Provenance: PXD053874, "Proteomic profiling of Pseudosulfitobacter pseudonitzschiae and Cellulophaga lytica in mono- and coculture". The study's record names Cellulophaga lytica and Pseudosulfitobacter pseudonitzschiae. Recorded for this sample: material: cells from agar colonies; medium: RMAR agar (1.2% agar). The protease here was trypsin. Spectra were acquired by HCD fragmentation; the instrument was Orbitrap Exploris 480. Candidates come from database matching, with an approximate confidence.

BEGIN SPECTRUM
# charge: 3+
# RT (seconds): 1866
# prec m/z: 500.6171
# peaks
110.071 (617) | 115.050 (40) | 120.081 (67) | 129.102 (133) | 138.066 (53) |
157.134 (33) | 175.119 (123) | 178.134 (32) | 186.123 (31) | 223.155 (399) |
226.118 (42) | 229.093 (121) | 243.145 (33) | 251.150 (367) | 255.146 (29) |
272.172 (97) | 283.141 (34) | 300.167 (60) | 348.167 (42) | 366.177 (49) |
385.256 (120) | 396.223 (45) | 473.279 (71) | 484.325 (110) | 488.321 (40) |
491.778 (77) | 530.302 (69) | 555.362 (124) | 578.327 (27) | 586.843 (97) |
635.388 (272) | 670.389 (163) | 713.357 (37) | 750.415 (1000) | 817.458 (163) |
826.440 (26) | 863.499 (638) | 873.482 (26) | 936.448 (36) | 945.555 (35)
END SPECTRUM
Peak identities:
y1 +R: 175.119
y2 +P: 272.172
y3 +I: 385.256
y4 +V: 484.325
y5 +A: 555.362
y6 +D: 670.389
y7 +F: 817.458
y8 +K: 945.555
y8^2: 473.279
y9^2 +N: 530.302
y10^2 +L: 586.843
b2 +GG: 115.050
b3 +N: 229.093
y2-NH3: 255.146
y10-NH3^2: 578.327
immonium F: 120.081
Proposed sequence: GGNVLNKFDAVIPR [very strong]
PTMs: none; Precursor error: +2.6 ppm; Share of listed intensity explained: 26%; Bond coverage: 12 of 13; Residues whose order the peaks leave open: none